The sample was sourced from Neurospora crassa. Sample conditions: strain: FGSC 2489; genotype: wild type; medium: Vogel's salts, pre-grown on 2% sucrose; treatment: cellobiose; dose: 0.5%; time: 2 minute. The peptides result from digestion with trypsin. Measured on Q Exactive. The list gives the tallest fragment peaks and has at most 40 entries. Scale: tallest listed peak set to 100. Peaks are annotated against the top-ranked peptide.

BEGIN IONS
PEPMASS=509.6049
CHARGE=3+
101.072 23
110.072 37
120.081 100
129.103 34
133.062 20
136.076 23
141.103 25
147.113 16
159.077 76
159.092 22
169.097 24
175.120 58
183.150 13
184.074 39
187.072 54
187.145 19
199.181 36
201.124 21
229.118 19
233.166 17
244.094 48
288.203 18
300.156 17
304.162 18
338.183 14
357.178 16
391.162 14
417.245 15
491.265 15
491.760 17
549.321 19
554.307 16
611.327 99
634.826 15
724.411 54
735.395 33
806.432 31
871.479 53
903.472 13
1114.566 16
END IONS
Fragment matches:
101.072,Q immonium
110.072,H immonium
120.081,F immonium
159.077,a2
175.120,y1
187.072,b2
201.124,int LD-CO
229.118,int LD
244.094,int DQ
300.156,b3
304.162,y2
357.178,int LDQ
391.162,int DQF
417.245,y3
491.265,y8-H2O^2+
491.760,y8-NH3^2+
554.307,y4
611.327,y5
724.411,y6
871.479,y7
1114.566,y9
Best hit: DALLDQFLGHLER - 99%
PTMs: none; Molecular formula: C68H107N19O21; Monoisotopic mass: 1525.7889 Da; Mass error: +2.6 ppm; Backbone bonds with an ion: 10 of 12; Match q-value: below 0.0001; Protein match: non-specific serine/threonine protein kinase (stk-34, Q7S622); Location: 336-348; Species: Neurospora crassa